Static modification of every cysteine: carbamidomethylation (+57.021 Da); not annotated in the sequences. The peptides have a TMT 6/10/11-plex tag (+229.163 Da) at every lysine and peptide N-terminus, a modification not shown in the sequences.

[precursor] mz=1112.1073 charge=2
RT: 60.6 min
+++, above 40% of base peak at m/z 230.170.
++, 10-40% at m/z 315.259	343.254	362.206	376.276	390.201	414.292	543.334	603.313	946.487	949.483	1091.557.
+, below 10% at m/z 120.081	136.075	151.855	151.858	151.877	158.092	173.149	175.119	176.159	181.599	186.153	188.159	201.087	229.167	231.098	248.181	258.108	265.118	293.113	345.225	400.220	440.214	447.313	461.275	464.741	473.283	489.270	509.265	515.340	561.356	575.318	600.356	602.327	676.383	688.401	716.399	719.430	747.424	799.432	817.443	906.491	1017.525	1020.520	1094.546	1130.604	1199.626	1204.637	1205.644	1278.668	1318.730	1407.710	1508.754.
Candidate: IAEGFSDAALIMVDNAK, 99%
Mods: only the fixed ones
Formula: C93[13C]8H165N21[15N]2O30S
Theoretical neutral mass: 2222.2023 Da
Precursor error: -1.0 ppm
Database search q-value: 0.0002
Protein: ER membrane protein complex subunit 8 (Emc8, Q5FVL2)
Location: 112-128
Protein's organism: Rattus norvegicus
Residues whose order the peaks leave open: S6-D7, M12-V13
Fragment matches:
- y1, 376.28
- y2, 447.31
- y3, 561.36
- y4, 676.38
- y6, 906.49
- b1, 343.25
- b2, 414.29
- b3, 543.33
- b4, 600.36
- b5, 747.42
- b7, 949.48
- b8, 1020.52
- b9, 1091.56
- b10, 1204.64
- a1, 315.26
- a3, 515.34
- a5, 719.43
- int(AEG), 258.11
- immonium F, 120.08
- cleaved tag, 230.17
- b10 M+1, 1205.64

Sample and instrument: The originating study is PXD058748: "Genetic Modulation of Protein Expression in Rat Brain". The sample was taken from Rattus norvegicus. Sample conditions: material: whole brain. The proteins had been digested by trypsin. The spectra come from Orbitrap Fusion, and fragmentation was by HCD.